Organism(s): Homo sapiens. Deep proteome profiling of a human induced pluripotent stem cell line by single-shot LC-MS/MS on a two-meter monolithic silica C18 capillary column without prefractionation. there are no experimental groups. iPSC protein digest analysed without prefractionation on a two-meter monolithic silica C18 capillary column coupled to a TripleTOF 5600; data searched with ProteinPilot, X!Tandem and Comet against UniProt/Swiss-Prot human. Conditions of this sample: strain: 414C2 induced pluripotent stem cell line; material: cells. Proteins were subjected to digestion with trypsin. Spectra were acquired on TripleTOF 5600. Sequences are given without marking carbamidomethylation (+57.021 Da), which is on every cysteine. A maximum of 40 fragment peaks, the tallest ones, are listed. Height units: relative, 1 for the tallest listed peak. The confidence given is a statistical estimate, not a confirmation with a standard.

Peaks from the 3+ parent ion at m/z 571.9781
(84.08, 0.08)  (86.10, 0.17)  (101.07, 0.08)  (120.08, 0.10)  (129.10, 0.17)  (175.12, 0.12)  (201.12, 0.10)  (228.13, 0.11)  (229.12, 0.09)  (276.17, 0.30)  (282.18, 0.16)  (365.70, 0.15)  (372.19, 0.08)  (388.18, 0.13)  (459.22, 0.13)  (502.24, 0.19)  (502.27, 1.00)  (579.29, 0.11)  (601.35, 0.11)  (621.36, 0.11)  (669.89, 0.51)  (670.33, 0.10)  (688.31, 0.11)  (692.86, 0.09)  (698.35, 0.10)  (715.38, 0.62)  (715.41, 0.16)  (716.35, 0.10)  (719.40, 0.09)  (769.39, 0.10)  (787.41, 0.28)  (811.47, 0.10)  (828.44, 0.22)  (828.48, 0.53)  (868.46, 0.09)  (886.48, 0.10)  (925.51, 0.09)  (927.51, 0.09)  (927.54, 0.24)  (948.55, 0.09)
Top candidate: STQAATQVVLNVPETR
Probability: 0.99
Calculated monoisotopic mass: 1712.9057 Da; Mass error: +3.9 ppm; Share of listed intensity explained: 55%; Cleavages seen: 9 of 15; Neutral mass: 1712.912 Da; Order not shown by the fragments: S1-A4, T6-Q7, N11-V12, P13-E14
Marked peaks: y1 (175.12), y2 (276.17), y4 (502.27), y6 (715.38), y7 (828.44), y8 (927.54), b4 (388.18), b5 (459.22), b7 (688.31), b8 (787.41), b9 (886.48), y6-NH3 (698.35), b7-H2O (670.33), b8-H2O (769.39), b9-H2O (868.46), QV internal (228.13), TQAA internal (372.19), L/I immonium (86.10)